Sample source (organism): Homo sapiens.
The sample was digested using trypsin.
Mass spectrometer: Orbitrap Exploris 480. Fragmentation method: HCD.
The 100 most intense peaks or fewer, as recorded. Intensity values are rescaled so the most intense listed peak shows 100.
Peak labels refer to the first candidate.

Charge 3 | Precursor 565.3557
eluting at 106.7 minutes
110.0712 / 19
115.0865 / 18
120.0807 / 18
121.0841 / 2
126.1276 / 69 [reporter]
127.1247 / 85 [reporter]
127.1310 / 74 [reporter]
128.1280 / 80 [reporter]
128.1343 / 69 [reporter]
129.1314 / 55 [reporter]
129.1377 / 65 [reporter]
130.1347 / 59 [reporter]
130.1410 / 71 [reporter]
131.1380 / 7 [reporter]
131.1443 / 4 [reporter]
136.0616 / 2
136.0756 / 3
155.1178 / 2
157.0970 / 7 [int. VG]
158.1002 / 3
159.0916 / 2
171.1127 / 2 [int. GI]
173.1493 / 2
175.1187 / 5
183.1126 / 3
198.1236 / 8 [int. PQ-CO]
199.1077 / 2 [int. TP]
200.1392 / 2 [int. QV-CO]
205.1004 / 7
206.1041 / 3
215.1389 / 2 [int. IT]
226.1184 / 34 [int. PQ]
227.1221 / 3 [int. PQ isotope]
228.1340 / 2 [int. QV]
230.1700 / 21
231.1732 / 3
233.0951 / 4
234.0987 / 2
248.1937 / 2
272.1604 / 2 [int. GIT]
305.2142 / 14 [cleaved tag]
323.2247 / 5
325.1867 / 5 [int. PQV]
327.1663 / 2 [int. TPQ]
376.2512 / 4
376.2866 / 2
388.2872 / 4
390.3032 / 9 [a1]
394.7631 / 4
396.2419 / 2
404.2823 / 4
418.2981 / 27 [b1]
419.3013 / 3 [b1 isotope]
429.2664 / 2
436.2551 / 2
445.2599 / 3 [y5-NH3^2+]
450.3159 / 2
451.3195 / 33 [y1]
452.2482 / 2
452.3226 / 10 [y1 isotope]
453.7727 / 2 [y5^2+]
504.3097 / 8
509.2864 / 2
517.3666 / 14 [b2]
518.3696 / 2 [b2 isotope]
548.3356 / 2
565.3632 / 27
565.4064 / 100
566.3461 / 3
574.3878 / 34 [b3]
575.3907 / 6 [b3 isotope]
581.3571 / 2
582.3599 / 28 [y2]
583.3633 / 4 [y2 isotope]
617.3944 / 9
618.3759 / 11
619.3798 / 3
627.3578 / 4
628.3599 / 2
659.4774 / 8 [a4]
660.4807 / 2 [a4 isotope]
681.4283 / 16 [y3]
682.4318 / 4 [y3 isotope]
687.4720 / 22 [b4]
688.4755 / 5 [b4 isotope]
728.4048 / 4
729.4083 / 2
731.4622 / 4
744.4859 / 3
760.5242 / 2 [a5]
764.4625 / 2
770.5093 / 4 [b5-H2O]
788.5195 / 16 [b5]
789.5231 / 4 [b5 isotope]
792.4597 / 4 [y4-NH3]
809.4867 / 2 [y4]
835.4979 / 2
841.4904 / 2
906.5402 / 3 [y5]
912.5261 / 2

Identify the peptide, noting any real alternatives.
(+304.21)-LVGITPQVMK(+304.21) - very high

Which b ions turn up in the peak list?
b1, b2, b3, b4 and b5.

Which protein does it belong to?
Vacuolar protein sorting-associated protein 8 homolog (VPS8, Q8N3P4), residues 628 to 637.